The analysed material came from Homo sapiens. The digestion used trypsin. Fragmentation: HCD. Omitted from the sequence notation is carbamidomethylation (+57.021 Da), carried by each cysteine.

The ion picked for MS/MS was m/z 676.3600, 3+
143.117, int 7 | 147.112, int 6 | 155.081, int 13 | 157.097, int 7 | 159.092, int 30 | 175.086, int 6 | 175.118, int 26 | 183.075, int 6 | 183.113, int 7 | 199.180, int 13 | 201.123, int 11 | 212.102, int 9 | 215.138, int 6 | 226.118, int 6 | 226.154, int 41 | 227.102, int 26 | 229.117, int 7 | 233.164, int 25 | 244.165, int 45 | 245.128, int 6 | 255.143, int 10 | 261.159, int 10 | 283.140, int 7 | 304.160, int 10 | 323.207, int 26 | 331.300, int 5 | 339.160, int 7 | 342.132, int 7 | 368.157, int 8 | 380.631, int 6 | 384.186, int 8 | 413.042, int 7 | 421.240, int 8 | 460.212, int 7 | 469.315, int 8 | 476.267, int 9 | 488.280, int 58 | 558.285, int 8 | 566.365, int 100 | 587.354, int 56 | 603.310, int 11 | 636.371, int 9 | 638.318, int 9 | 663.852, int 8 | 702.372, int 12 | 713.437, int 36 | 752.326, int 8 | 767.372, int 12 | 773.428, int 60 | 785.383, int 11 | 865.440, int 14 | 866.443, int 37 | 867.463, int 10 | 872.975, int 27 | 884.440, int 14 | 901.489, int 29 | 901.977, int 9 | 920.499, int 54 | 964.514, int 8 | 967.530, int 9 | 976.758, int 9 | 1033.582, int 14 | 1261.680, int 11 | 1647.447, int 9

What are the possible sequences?
AGPGPGGGSKDLLFWVALER
Estimated probability: 99%
Also possible: -

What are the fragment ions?
159.092 immonium W; 175.118 y(1); 212.102 int. GPG; 226.118 b(3); 255.143 a(4); 283.140 b(4); 304.160 y(2); 488.280 y(4); 587.354 y(5); 773.428 y(6); 872.975 y(16)++; 901.489 y(17)++; 920.499 y(7); 1033.582 y(8); 1261.680 y(10)

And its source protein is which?
C-type lectin domain family 14 member A (CLEC14A, Q86T13), residues 79 to 98.

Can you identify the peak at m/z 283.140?
m/z 283.140 represents b(4), namely the first 4 residues (AGPG), charge 1+.